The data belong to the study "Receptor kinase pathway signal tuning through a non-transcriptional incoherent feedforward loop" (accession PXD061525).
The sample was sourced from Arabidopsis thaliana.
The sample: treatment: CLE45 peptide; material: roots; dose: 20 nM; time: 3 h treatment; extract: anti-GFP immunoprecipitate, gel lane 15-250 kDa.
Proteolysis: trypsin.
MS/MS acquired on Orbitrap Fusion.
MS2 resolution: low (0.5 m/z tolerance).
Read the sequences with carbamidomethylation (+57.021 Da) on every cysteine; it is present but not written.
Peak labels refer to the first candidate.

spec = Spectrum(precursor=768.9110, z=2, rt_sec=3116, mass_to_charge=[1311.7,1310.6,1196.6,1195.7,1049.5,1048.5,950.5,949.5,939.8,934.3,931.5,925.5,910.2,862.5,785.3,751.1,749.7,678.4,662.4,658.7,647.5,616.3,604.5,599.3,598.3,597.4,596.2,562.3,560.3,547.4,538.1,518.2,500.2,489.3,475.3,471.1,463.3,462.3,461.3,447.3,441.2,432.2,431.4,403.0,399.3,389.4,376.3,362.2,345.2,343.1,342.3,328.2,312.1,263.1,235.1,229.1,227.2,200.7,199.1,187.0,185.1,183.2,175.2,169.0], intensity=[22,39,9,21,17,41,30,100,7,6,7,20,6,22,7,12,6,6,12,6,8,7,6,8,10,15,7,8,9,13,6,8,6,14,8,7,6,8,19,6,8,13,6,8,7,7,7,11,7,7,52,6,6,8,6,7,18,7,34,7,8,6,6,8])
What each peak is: 199.1 a2, 227.2 b2, 229.1 y2-NH3, 328.2 y3-NH3, 342.3 b3, 345.2 y3, 432.2 y4, 461.3 a4, 475.3 y9++, 489.3 b4, 547.4 y5, 560.3 a5, 662.4 y6, 862.5 y8, 931.5 y9-H2O, 949.5 y9, 950.5 y9 isotope, 1048.5 y10, 1049.5 y10 isotope, 1195.7 y11, 1196.6 y11 isotope, 1310.6 y12, 1311.7 y12 isotope
Proposed sequence: LLDFVSSLDDSVVK 99%
PTMs: none
Molecular formula: C69H113N15O24
Theoretical neutral mass: 1535.8083 Da
Mass error: -0.5 ppm
Share of listed intensity explained: 62%
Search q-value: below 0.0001
Residues whose order the peaks leave open: S7-L8, V12-K14